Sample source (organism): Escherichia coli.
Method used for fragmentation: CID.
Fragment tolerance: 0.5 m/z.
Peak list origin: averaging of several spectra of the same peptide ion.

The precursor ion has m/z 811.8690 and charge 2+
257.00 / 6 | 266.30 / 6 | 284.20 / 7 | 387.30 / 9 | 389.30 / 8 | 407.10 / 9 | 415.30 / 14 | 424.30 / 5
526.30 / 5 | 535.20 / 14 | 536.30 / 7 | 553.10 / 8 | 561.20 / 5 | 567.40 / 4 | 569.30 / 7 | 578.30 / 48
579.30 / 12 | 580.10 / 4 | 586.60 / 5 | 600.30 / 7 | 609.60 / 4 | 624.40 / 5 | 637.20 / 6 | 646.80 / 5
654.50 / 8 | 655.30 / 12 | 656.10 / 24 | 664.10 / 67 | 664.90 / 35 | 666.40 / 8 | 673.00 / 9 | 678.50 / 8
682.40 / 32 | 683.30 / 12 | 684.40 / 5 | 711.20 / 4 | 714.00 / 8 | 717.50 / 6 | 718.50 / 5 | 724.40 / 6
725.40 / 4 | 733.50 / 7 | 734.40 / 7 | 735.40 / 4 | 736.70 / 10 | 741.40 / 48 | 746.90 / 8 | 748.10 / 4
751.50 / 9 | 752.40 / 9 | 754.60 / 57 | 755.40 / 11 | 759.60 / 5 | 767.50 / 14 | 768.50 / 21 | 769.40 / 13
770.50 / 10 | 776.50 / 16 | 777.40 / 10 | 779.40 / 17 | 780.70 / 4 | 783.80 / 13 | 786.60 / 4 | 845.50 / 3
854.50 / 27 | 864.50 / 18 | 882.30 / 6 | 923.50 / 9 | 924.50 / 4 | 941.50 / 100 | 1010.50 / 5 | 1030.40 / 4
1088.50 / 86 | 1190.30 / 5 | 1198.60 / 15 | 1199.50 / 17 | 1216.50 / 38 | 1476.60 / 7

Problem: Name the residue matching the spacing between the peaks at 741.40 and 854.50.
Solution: Observed difference: 113.10. Matching residue: leucine or isoleucine (L/I). Residue mass: 113.08.

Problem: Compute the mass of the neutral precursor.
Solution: Taking the proton mass 1.00728 off the m/z and then multiplying by 2 gives 1621.723 Da.

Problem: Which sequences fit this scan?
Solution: DYQQFSLYYMHK (firm)

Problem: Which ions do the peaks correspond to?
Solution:
* 284.20 = y2
* 415.30 = y3
* 578.30 = y4
* 741.40 = y5
* 854.50 = y6
* 941.50 = y7
* 1088.50 = y8
* 1216.50 = y9
* 673.00 = y10^2
* 754.60 = y11^2
* 407.10 = b3
* 535.20 = b4
* 682.40 = b5
* 769.40 = b6
* 882.30 = b7
* 1476.60 = b11
* 266.30 = y2-H2O
* 561.20 = y4-NH3
* 724.40 = y5-NH3
* 923.50 = y7-H2O
* 1198.60 = y9-H2O
* 664.10 = y10-H2O^2
* 389.30 = b3-H2O
* 864.50 = b7-H2O
* 579.30 = y4 iso1
* 683.30 = b5 iso1